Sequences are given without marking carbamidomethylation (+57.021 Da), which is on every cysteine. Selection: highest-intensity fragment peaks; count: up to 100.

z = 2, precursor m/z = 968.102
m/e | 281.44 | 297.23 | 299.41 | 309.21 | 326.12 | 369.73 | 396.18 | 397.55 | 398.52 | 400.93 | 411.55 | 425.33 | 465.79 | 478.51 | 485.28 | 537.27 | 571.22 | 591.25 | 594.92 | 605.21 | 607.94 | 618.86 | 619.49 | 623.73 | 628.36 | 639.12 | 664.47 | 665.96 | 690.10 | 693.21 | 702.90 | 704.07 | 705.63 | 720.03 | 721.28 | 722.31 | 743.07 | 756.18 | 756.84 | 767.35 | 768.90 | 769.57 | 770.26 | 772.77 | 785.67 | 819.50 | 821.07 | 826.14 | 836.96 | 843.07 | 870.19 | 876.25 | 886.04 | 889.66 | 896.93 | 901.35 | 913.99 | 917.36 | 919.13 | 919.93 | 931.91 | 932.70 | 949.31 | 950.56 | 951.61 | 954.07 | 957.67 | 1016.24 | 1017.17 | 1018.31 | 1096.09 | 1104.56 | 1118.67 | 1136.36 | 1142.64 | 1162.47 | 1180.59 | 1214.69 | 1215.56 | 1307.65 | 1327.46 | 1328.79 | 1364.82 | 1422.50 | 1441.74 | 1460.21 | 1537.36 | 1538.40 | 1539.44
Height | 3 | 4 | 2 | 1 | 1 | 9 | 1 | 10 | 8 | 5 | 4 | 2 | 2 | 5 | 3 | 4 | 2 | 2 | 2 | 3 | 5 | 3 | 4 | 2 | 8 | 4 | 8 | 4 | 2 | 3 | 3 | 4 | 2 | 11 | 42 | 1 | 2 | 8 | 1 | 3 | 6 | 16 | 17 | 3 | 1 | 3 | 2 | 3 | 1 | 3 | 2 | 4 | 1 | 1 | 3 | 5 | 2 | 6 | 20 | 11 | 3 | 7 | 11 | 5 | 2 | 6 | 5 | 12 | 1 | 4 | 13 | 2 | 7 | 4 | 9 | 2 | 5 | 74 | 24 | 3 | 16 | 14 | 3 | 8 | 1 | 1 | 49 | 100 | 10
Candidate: LANVPILPVVYQGPLTLK (prob. 0.90)
Monoisotopic mass: 1934.1605 Da; Matched intensity: 35%; Bond coverage: 8 of 17; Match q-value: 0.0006; From protein: 1-acyl-sn-glycerol-3-phosphate acyltransferase (C8U37_10917, A0A2T5IKB8); Location: 132-149
Annotated peaks: 1214.69 is y11, 721.28 is b7, 1215.56 is y11 isotope, 919.13 is y8, 769.57 is y14++, 1327.46 is y12, 919.93 is y8 isotope, 628.36 is y6, 756.18 is y7, 664.47 is y12++, 917.36 is b9, 901.35 is y8-H2O, 1364.82 is b13, 1307.65 is b12, 571.22 is y5, 591.25 is b6-NH3, 722.31 is b7 isotope

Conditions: organism=Trichococcus patagoniensis. Sample conditions: strain: DSM 18806T; material: cells; treatment: growth at 30 °C; extract: French press lysate, in-gel tryptic digest; fraction: gel slice d. Cleavage enzyme: trypsin. Spectra from LTQ Orbitrap, fragmentation method CID. Expect fragment mass errors of up to 0.5 m/z.